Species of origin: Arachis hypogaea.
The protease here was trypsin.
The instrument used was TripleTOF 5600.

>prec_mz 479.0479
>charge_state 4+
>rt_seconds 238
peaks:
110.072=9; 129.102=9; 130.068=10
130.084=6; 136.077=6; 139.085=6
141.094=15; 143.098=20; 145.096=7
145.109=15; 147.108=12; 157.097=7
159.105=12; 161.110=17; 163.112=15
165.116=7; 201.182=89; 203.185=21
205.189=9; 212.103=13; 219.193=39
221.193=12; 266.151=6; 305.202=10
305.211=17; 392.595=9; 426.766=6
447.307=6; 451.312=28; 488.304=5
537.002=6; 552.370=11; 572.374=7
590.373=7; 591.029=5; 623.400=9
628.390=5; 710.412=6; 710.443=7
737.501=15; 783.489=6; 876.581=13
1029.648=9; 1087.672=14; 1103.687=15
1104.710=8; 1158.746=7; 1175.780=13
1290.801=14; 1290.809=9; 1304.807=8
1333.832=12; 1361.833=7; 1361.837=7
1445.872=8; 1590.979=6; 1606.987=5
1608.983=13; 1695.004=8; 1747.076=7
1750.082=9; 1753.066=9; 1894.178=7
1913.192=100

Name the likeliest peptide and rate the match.
(itraq8)-K(itraq8)RPNVSATK(itraq8) - 0.99

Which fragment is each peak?
451.31: y1 | 552.37: y2 | 623.40: y3 | 710.44: y4 | 737.50: b1 | 447.31: b2++ | 1104.71: b4 | 1290.81: b6 | 1361.84: b7 | 488.30: b8+++ | 876.58: b2-NH3 | 1087.67: b4-NH3 | 1445.87: b8-NH3 | 1913.19: precursor | 305.21: whole tag

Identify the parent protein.
Nucleoplasmin-like domain-containing protein (Ahy_B03g068619, A0A445AA95), residues 190 to 198; the same sequence is also encoded elsewhere (other genes: 2).

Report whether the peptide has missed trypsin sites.
The sequence shows 1: after K1.

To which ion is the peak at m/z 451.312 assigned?
The ion at m/z 451.312 is y1, corresponding to the last residue (K), charge 1+.